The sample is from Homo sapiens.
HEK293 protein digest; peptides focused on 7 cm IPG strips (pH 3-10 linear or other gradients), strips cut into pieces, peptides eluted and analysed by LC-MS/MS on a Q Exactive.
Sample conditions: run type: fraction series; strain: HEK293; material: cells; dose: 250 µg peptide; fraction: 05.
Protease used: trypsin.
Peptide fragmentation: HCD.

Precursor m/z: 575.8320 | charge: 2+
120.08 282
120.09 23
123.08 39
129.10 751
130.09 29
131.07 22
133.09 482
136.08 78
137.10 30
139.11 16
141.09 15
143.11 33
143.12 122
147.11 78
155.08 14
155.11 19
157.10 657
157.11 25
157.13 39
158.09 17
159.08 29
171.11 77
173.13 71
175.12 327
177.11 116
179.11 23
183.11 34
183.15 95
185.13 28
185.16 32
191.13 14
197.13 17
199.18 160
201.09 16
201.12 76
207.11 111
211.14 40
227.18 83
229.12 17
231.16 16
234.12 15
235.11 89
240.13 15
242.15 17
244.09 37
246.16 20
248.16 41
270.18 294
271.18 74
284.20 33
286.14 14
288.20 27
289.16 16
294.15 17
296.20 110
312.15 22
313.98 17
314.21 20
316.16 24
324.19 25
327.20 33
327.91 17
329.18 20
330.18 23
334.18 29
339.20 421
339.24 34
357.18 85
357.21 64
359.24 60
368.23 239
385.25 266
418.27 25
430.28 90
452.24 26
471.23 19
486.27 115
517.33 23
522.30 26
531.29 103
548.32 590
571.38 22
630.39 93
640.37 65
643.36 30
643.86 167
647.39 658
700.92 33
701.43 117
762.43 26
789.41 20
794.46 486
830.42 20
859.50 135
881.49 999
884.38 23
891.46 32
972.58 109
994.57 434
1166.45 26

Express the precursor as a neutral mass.
In daltons, 1149.649, from (m/z − 1.00728) × 2.

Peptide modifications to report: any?
Yes, the peptide has carbamylation on the N-terminus.

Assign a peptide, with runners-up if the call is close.
#1 [Carbamyl]-ILSFVYPIR - 99%

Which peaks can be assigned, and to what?
F immonium (120.08); a1 (129.10); Y immonium (136.08); b1 (157.10); y1-H2O (157.11); y1-NH3 (158.09); int(LS-CO) (173.13); y1 (175.12); int(LS-H2O) (183.11); int(PI-CO) (183.15); int(LS) (201.12); int(SF-CO) (207.11); int(PI) (211.14); int(SF) (235.11); b2 (270.18); y2-NH3 (271.18); y2 (288.20); int(SFV-H2O) (316.16); int(SFV) (334.18); b3-H2O (339.20); b3 (357.21); y3-NH3 (368.23); y3 (385.25); b4-H2O (486.27); y4-NH3 (531.29); y4 (548.32); y5 (647.39); y6 (794.46); y7 (881.49); y8 (994.57)

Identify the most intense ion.
Peak m/z 881.49 -> y7: the last 7 residues (SFVYPIR), charge 1+.

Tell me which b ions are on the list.
b1, b2 and b3.